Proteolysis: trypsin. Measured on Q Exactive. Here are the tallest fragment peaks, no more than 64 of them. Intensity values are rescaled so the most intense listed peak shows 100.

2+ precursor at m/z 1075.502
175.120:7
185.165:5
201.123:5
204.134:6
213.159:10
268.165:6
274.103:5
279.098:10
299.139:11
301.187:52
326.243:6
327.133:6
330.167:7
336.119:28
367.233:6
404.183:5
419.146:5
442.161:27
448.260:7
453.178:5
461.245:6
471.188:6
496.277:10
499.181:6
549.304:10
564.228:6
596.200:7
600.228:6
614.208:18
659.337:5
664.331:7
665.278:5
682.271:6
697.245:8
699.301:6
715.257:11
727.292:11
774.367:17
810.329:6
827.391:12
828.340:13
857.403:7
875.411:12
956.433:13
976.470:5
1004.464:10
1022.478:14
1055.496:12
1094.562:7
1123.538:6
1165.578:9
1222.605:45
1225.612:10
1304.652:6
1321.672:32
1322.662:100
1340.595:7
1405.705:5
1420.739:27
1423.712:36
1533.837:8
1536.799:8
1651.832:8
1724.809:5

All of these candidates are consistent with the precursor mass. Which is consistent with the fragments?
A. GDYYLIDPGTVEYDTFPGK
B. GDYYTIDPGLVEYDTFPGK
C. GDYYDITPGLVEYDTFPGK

GDYYDITPGLVEYDTFPGK (C). Series b and y, matched ions: 11 for A, 15 for B and 18 for C.

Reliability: very strong
Interpreted peaks:
* 204.134 = y2
* 301.187 = y3
* 448.260 = y4
* 549.304 = y5
* 664.331 = y6
* 827.391 = y7
* 956.433 = y8
* 1055.496 = y9
* 1225.612 = y11
* 1322.662 = y12
* 1423.712 = y13
* 1536.799 = y14
* 1651.832 = y15
* 336.119 = b3
* 499.181 = b4
* 614.208 = b5
* 727.292 = b6
* 828.340 = b7
* 1304.652 = y12-H2O
* 1405.705 = y13-H2O
* 596.200 = b5-H2O
* 810.329 = b7-H2O
* 471.188 = a4
* 699.301 = a6
* 185.165 = int. LV-CO
* 213.159 = int. LV
* 268.165 = int. PGL
* 279.098 = int. DY
* 299.139 = int. YY-CO
* 327.133 = int. YY
* 330.167 = int. DIT
* 367.233 = int. PGLV
* 442.161 = int. DYY
* 496.277 = int. PGLVE
* 659.337 = int. PGLVEY
Another precursor seems to contribute: AQSSDEIVVGAEYEVLANTR [z=2] - y1 175.120, y4 461.245, y10 1165.578, y11 1222.605, y12 1321.672, y13 1420.739